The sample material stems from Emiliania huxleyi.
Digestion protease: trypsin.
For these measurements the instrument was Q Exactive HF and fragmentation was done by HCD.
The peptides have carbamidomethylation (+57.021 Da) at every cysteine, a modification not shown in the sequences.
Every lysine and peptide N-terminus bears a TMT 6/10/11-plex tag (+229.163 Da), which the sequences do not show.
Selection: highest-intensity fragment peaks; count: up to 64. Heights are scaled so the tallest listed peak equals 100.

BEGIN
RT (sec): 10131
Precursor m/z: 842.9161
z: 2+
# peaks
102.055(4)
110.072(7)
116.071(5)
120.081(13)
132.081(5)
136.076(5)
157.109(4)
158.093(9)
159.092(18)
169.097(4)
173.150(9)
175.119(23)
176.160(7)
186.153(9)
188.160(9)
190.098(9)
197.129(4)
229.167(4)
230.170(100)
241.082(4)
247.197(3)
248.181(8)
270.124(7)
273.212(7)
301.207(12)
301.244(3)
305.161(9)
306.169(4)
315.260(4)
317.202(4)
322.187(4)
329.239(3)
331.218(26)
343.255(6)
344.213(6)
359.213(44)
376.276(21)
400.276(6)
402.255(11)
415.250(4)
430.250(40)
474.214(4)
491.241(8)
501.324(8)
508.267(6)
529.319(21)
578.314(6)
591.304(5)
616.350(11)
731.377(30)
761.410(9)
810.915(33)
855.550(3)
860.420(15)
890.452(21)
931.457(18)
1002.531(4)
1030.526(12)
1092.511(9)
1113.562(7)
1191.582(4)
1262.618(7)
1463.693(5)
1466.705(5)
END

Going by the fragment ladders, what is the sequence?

In neutral form, the 2+ precursor at m/z 842.9161 has a mass of 1683.818 Da.

The y series is read from the C-terminus and starts from water plus a proton (19.018):
y1 175.119: +156.101 = R
y2 322.187: +147.068 = F
y3 508.267: +186.080 = W
Difference between MH+ and the last y ion: 1176.56 = an open gap

b ladder (N-terminus first), start = proton (1.007):
b1 359.213: +358.206 = E with the terminal +229.16
b2 430.250: +71.037 = A
b3 529.319: +99.069 = V
b4 616.350: +87.031 = S
b5 731.377: +115.027 = D
b6 860.420: +129.043 = E
b7 931.457: +71.037 = A
b8 1030.526: +99.069 = V

b 1030.526 plus y 508.267 differs from the neutral mass plus two protons by 147.04 = M(+15.99)

We match the spectrum to EAVSDEAVM[+15.9949]WFR, calculated mass 1683.813 Da.

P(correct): 99%
Fragment ions:
intact tag: 230.170
b1: 359.213
b2: 430.250
parent-CH4SO++: 810.915
b5: 731.377
a1: 331.218
y1: 175.119
y7-CH4SO: 890.452
b3: 529.319
b7: 931.457
imm. W: 159.092
b6: 860.420
imm. F: 120.081
b8: 1030.526
b4: 616.350
a2: 402.255
y2-NH3: 305.161
y1-NH3: 158.093
y9-CH4SO: 1092.511
y6-CH4SO: 761.410
a3: 501.324
y3-NH3: 491.241
b9-CH4SO: 1113.562
y11-CH4SO: 1262.618
y3: 508.267
y4-CH4SO: 591.304
a8: 1002.531
y2: 322.187
y10-CH4SO: 1191.582
y1-H2O: 157.109
imm. E: 102.055